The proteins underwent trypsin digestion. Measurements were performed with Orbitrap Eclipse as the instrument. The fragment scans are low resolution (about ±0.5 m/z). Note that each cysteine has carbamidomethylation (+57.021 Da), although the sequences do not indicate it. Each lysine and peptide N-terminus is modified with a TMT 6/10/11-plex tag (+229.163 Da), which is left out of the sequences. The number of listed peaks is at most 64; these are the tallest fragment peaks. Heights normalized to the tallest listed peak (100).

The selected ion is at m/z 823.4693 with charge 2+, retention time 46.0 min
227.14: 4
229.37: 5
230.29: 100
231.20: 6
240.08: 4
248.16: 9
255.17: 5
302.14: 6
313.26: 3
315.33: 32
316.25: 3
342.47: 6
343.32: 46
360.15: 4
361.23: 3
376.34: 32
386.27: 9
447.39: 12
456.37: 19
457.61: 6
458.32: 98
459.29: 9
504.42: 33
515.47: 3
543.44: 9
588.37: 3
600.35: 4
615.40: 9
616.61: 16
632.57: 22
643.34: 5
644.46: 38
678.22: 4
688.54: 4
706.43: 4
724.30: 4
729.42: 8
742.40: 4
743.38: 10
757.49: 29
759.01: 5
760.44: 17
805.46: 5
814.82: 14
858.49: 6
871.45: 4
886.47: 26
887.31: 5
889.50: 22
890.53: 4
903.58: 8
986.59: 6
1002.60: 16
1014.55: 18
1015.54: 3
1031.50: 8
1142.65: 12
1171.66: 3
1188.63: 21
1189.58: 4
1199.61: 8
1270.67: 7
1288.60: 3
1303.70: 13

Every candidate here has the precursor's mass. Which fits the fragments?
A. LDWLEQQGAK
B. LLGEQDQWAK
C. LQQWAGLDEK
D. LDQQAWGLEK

Best fit: A

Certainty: 99%
Ion assignments:
a1	315.33
b1	343.32
y1	376.34
y2	447.39
b2	458.32
b2 isotope	459.29
y3	504.42
y4-NH3	615.40
y4	632.57
b3	644.46
a4	729.42
y5-NH3	743.38
b4	757.49
y5	760.44
p-H2O^2+	814.82
a5	858.49
y6-H2O	871.45
b5	886.47
b5 isotope	887.31
y6	889.50
y6 isotope	890.53
a6	986.59
y7	1002.60
b6	1014.55
b6 isotope	1015.54
b7	1142.65
y8	1188.63
y8 isotope	1189.58
b8	1199.61
b9	1270.67
y9	1303.70